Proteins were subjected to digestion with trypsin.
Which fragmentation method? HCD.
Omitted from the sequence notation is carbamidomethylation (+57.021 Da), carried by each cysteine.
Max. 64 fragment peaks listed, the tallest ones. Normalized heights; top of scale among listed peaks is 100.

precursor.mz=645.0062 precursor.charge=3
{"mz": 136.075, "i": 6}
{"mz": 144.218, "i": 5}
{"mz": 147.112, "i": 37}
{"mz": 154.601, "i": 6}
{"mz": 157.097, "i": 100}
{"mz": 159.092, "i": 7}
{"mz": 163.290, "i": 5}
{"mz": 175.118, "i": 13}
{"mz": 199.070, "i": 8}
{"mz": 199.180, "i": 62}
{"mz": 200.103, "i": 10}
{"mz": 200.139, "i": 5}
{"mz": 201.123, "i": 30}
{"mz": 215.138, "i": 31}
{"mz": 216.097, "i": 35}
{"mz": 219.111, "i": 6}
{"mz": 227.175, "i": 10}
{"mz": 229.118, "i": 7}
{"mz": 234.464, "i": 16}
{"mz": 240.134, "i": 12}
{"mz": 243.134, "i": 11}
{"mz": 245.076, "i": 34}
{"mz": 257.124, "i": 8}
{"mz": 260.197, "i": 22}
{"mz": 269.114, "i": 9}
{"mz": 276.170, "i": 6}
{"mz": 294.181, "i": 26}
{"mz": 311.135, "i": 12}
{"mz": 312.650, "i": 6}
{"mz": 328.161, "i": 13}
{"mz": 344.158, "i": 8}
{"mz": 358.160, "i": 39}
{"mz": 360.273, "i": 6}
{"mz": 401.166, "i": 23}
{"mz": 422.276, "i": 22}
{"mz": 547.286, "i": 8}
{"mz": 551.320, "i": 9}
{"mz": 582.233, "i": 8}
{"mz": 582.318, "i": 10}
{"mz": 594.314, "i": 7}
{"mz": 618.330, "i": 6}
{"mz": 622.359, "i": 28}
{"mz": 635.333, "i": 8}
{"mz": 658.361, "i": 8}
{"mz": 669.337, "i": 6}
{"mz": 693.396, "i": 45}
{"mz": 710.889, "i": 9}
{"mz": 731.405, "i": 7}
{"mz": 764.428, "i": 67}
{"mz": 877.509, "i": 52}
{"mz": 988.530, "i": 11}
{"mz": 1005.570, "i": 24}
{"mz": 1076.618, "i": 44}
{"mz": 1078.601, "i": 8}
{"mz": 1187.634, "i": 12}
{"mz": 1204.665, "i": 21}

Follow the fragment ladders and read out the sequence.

Precursor (3+) at m/z 645.0062: neutral mass 1931.997 Da.

The y series goes from the C-terminus, and its starting value is water plus a proton (19.018):
y1 147.112: +128.094 = K
y2 294.181: +147.069 = F
y3 422.276: +128.095 = K
y4 551.320: +129.044 = E
y5 622.359: +71.039 = A
y6 693.396: +71.037 = A
y7 764.428: +71.032 = A
y8 877.509: +113.081 = L/I
y9 1005.570: +128.061 = Q
y10 1076.618: +71.048 = A
y11 1204.665: +128.047 = Q
Last y ion to whole peptide (MH+): 728.34 = a gap, not read here

Beginning at a proton (1.007), read the b ions from the N-terminus:
b? 157.097: +156.090 = possibly R, or G + V
b? 401.166: +244.069 = possibly D + E, or M(+15.99) + P

Given the precursor mass, the b ion at 401.166 and the y ion at 1204.665 break bonds that are 328.18 apart: a gap, not read here

These singly charged ions give only part of the sequence: [156.090][244.069][328.18]QAQLAAAEKFK. Mass does not tell L from I, so L stands for either.

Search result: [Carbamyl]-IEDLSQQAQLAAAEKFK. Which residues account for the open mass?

156.090: [Carbamyl]-I, 156.090 by calculation
244.069: ED, 244.070 by calculation
328.18: LSQ, 328.175 by calculation
The whole peptide comes to 1931.995 Da, against 1931.997 measured.

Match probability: 0.99
Ions assigned:
  147.112 y1
  294.181 y2
  422.276 y3
  551.320 y4
  622.359 y5
  693.396 y6
  764.428 y7
  877.509 y8
  1005.570 y9
  1076.618 y10
  1204.665 y11
  157.097 b1
  401.166 b3
  276.170 y2-H2O
  1187.634 y11-NH3
  200.103 int(QA)
  201.123 int(LS)
  216.097 int(SQ)
  229.118 int(DL)
  245.076 int(ED)
  257.124 int(QQ)
  328.161 int(QQA)
  344.158 int(SQQ)
  358.160 int(EDL)